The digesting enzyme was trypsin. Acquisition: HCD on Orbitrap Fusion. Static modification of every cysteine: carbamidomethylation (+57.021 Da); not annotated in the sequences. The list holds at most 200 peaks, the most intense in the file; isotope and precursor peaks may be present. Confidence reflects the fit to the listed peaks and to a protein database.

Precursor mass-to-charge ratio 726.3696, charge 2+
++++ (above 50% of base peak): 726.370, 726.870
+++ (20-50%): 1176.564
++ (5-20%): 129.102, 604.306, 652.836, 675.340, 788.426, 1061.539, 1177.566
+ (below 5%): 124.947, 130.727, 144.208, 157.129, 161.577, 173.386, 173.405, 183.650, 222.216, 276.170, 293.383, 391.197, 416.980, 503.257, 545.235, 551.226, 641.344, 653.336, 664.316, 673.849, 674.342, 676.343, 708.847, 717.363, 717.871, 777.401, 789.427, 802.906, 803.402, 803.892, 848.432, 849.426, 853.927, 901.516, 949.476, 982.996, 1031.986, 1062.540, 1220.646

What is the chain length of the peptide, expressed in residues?
Peptide length = 13 residues.

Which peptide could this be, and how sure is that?
FKDCILATGSSPR [secure]

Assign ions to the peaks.
276.170 (b2) | 391.197 (b3) | 503.257 (y5) | 551.226 (b4) | 604.306 (y6) | 652.836 (y12++) | 653.336 (y12++ iso1) | 664.316 (b5) | 675.340 (y7) | 676.343 (y7 iso1) | 717.363 (p-H2O++) | 717.871 (p-H2O++ iso1) | 726.370 (p++) | 726.870 (p++ iso1) | 777.401 (b6) | 788.426 (y8) | 789.427 (y8 iso1) | 848.432 (b7) | 901.516 (y9) | 949.476 (b8) | 1061.539 (y10) | 1062.540 (y10 iso1) | 1176.564 (y11) | 1177.566 (y11 iso1)

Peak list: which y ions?
y5, y6, y7, y8, y9, y10, y11 and y12.

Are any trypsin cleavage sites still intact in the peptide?
missed=1; after K2.

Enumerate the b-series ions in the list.
b2, b3, b4, b5, b6, b7 and b8.

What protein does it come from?
Dihydrolipoyl dehydrogenase (pdhD1, A0A0D8FUU0), residues 140 to 152.